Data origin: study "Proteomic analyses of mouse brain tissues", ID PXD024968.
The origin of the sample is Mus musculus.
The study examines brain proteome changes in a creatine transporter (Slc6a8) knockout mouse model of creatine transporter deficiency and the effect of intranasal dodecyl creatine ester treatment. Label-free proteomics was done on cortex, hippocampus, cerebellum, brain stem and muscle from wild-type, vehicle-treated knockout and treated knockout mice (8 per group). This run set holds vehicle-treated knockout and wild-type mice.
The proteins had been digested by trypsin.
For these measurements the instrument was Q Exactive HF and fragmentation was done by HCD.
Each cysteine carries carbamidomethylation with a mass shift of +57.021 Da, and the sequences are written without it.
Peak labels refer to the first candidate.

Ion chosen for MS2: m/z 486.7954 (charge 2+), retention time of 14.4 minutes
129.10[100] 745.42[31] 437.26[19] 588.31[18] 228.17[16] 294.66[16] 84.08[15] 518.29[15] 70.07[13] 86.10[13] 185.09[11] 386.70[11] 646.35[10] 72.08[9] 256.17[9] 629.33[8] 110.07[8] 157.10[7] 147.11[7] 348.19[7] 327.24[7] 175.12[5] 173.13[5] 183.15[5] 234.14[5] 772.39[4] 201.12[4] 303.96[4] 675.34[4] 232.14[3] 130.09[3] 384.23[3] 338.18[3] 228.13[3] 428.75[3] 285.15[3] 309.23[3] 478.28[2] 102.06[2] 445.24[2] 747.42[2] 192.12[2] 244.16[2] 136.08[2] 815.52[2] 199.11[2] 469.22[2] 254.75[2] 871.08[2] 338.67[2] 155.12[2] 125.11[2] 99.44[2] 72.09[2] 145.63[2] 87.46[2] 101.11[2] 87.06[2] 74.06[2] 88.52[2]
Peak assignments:
  72.08 immonium V
  84.08 immonium K-NH3
  86.10 immonium L/I
  87.06 immonium N
  101.11 immonium K
  129.10 y1-H2O
  130.09 y1-NH3
  147.11 y1
  228.17 b2
  234.14 y2
  285.15 int. VQG
  309.23 b3-H2O
  327.24 b3
  348.19 y3
  428.75 y8-NH3^2+
  437.26 y8^2+
  478.28 p-NH3^2+
  518.29 y5
  629.33 y6-NH3
  646.35 y6
  745.42 y7
Potential peptides: {"VKVQGLNSK": "almost certain"}
Modifications: none
Monoisotopic mass: 971.5764 Da
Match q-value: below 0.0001
From protein: Filamin-C (Flnc, Q8VHX6)
Position in protein: 970-978
Protein's organism: Mus musculus